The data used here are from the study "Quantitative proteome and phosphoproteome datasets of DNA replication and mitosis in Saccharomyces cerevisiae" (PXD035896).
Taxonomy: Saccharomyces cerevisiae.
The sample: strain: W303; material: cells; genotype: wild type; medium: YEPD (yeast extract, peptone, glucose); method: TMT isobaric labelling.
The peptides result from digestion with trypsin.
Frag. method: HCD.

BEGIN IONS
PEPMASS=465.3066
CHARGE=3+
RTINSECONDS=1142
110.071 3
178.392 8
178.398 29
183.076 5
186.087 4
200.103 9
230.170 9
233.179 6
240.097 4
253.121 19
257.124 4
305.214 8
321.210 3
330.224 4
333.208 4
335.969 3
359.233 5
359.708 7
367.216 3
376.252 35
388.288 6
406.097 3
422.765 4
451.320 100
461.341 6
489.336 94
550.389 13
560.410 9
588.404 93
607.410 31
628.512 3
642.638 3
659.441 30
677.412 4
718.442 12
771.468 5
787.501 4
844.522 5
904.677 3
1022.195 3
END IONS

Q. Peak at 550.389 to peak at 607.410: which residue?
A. Peak-to-peak difference 57.021; matches glycine (G), residue mass 57.021.

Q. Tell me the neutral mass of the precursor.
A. A neutral mass of 1392.898 Da follows from (m/z − 1.00728) × 3.

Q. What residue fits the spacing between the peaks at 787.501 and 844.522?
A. Peak-to-peak difference 57.021; matches glycine (G), residue mass 57.021.

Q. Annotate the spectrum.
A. int QG at 186.087 | int AQ at 200.103 | int AQG at 257.124 | tag ion at 305.214 | b1 at 376.252 | y1 at 451.320 | a2 at 461.341 | b2 at 489.336 | y2 at 550.389 | a3 at 560.410 | b3 at 588.404 | y3 at 607.410 | b4 at 659.441 | y4-NH3 at 718.442 | b5 at 787.501 | b6 at 844.522

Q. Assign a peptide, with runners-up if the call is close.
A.
* (+304.21)-ALVAQGVK(+304.21) (0.99)

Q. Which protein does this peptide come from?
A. NADP-specific glutamate dehydrogenase 1 (GDH1, P07262), residues 326 to 333.

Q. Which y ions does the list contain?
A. y1, y2 and y3.

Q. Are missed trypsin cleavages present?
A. None.

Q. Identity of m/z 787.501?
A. The m/z 787.501 peak is b5, meaning the first 5 residues (ALVAQ), charge 1+.